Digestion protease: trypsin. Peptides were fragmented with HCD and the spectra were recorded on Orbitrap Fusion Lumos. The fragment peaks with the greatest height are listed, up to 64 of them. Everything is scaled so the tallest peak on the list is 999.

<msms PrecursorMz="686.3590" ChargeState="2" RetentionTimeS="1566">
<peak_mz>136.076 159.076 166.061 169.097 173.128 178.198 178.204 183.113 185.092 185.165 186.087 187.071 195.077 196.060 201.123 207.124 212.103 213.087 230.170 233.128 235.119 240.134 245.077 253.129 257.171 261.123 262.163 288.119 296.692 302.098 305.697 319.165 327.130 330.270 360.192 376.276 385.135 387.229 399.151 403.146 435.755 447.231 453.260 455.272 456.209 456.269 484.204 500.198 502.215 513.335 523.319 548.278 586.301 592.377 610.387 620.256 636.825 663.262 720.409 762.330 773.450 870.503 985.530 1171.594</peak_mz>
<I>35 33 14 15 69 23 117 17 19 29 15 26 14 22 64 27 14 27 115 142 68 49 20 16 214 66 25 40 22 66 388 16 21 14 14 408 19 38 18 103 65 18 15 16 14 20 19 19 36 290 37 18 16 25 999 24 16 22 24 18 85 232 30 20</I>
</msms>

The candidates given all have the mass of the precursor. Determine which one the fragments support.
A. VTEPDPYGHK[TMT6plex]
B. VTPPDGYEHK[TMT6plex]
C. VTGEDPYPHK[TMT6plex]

C.

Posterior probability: 99%
Labelled peaks: immonium Y (136.076), int(TG) (159.076), a2 (173.128), b2-H2O (183.113), int(DP-CO) (185.092), int(GE) (187.071), b2 (201.123), int(PH-CO) (207.124), int(DP) (213.087), tag ion (230.170), int(PY-CO) (233.128), int(PH) (235.119), b3-H2O (240.134), int(ED) (245.077), int(PY) (261.123), int(TGE) (288.119), int(GED) (302.098), y1 (376.276), int(GEDP) (399.151), int(TGED) (403.146), y5++ (435.755), b5-H2O (484.204), b5 (502.215), y2 (513.335), y8++ (586.301), y3-H2O (592.377), y3 (610.387), y9++ (636.825), b7 (762.330), y4 (773.450), y5 (870.503), y6 (985.530), y8 (1171.594)